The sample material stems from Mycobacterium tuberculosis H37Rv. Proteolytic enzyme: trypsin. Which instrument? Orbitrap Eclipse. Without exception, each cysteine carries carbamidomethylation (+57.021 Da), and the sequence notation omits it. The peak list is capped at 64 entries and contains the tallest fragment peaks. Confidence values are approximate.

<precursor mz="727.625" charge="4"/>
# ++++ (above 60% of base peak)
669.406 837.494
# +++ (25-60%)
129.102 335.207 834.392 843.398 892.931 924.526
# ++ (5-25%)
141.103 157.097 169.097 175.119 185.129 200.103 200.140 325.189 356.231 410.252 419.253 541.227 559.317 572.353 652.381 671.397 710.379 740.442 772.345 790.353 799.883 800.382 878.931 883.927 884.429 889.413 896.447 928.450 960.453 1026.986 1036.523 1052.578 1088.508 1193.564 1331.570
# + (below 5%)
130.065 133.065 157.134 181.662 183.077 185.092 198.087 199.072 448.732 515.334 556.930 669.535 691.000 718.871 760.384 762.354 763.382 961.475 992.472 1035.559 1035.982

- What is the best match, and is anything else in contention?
  VGAKPAGEADPYRDNGSVAQSPAPGGLGIR (prob. 99%)

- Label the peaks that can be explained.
  a2 129.102, PA-CO internal 141.103, b2 157.097, PA internal 169.097, y1 175.119, SP internal 185.092, AQ internal 200.103, a3 200.140, PGGL internal 325.189, y7++ 335.207, b4 356.231, y9++ 419.253, b10++ 448.732, y5 515.334, PAGEAD internal 541.227, y6 572.353, y7-NH3 652.381, y7 669.406, b21+++ 691.000, b8 710.379, y8 740.442, b16++ 799.883, b16++ iso1 800.382, b17-H2O++ 834.392, y9 837.494, b17++ 843.398, b18-H2O++ 883.927, b18-NH3++ 884.429, b18++ 892.931, b10 896.447, y10 924.526, b19++ 928.450, b20++ 992.472, b21-H2O++ 1026.986, y11-NH3 1035.559, y11 1052.578